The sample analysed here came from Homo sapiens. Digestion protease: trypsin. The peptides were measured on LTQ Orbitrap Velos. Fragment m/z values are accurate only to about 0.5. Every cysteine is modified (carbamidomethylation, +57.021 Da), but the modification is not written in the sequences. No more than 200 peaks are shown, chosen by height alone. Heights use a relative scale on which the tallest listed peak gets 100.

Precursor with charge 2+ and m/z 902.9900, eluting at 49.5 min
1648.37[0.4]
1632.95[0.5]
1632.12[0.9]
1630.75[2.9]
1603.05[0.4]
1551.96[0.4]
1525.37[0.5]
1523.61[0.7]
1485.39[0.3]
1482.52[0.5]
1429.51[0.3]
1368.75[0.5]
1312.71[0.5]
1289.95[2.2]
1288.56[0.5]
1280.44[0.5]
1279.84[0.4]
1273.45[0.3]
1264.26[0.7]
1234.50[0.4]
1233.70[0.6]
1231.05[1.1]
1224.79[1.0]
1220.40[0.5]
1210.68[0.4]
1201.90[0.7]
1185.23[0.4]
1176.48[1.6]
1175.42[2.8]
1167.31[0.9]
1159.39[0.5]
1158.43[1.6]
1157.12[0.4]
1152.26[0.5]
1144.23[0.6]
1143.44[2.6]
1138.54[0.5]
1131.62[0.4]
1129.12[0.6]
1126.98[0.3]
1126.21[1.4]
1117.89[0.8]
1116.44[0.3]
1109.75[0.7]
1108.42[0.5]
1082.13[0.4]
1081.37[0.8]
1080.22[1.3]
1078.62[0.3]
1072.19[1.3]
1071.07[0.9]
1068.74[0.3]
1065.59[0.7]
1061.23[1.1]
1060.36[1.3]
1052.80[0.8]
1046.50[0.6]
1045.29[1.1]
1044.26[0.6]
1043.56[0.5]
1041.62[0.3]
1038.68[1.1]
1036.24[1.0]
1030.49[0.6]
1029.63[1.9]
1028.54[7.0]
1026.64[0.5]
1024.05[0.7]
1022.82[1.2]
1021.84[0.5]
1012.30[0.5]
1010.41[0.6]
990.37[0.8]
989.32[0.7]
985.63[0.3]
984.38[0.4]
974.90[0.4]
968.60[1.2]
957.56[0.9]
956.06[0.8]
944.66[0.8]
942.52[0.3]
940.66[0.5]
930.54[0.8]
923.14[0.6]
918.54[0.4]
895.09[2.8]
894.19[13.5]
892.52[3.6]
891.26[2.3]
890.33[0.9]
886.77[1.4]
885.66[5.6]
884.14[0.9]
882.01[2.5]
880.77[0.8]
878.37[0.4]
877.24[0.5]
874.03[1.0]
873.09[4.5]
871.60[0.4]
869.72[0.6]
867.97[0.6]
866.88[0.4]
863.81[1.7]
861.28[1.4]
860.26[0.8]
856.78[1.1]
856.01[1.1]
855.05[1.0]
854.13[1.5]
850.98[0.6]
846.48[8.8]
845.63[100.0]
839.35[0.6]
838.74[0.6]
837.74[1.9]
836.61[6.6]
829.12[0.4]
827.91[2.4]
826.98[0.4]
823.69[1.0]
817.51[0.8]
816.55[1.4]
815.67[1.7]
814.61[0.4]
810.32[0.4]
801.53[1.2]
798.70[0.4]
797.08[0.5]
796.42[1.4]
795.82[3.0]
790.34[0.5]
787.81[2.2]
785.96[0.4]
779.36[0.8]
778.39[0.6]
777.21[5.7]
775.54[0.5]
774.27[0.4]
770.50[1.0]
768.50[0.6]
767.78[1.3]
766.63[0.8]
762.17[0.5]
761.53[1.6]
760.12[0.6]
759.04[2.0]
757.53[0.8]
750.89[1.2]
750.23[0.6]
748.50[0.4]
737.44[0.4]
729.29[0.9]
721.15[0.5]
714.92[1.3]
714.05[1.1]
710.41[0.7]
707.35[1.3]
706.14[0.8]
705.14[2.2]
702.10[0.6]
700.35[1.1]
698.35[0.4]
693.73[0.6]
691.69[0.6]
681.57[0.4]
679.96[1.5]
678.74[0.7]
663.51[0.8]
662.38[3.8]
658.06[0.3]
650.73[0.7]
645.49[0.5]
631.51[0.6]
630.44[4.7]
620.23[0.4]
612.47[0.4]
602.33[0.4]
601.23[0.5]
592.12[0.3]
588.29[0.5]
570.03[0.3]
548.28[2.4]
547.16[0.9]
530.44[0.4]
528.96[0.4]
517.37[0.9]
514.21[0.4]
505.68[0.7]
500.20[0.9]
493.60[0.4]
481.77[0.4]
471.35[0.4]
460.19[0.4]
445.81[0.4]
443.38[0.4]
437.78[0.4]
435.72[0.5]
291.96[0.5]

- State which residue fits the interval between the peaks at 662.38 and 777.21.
  A residue mass of 115.03, that of aspartate (D), matches the observed gap of 114.83.

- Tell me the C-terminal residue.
  Arginine (R).

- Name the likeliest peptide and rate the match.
  - DVGPHRDLVGELGTALR (confident)

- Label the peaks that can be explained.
  y6+: 630.44
y11+: 1143.44
y15++: 795.82
y16++: 845.63
b6+: 662.38
b7+: 777.21
b11+: 1175.42
b16+: 1630.75
p-H2O++: 894.19
y6+ M+1: 631.51
b6+ M+1: 663.51
b7+ M+1: 778.39
b11+ M+1: 1176.48

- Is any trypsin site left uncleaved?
  1; cleavage was missed after R6.

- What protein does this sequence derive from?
  Tissue alpha-L-fucosidase (FUCA1, P04066), residues 157 to 173.